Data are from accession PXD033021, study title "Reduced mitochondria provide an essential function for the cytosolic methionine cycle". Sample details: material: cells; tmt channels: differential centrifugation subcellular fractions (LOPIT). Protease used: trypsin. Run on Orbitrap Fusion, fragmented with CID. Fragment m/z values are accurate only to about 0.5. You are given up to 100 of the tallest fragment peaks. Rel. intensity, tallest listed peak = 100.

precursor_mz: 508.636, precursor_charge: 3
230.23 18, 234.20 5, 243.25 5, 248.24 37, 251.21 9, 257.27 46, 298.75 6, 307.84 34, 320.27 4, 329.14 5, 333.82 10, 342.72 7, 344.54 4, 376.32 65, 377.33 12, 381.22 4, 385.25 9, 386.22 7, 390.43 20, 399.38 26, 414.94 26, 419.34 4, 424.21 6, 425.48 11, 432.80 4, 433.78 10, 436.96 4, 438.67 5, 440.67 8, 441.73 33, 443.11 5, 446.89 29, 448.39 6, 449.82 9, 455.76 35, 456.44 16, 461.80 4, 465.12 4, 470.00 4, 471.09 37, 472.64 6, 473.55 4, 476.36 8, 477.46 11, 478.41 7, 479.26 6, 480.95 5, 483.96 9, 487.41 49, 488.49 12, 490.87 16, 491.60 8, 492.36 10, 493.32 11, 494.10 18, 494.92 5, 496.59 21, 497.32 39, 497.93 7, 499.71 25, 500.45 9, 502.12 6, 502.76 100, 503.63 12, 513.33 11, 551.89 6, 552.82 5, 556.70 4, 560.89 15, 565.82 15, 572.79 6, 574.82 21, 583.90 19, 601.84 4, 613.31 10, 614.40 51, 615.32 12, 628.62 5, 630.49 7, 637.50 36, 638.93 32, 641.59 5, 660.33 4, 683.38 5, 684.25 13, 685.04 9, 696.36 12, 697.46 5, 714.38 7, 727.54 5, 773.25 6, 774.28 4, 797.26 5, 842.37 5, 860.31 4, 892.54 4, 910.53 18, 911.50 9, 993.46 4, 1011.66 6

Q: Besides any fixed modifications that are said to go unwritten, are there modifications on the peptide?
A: Yes. To be listed: a TMT 6/10/11-plex tag on the N-terminus and a TMT 6/10/11-plex tag on K9.

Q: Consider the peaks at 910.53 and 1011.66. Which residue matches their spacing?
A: Taking the difference yields 101.13, in agreement with threonine (T), residue mass 101.05.

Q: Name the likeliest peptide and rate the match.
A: (+229.16)-LHSETITHK(+229.16)
Estimated confidence: probable, 95%
Could also be: none

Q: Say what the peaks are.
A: [(257.27, "y2²⁺"), (307.84, "y3²⁺"), (376.32, "y1"), (377.33, "y1 iso1"), (390.43, "b5-H2O²⁺"), (399.38, "b5²⁺"), (414.94, "y5²⁺"), (446.89, "b6-H2O²⁺"), (455.76, "b6²⁺"), (497.32, "b7-H2O²⁺"), (502.76, "prec-H2O³⁺"), (513.33, "y2"), (565.82, "b8-H2O²⁺"), (574.82, "b8²⁺"), (614.40, "y3"), (615.32, "y3 iso1"), (696.36, "b4"), (697.46, "b4 iso1"), (727.54, "y4"), (910.53, "b6"), (911.50, "b6 iso1"), (1011.66, "b7")]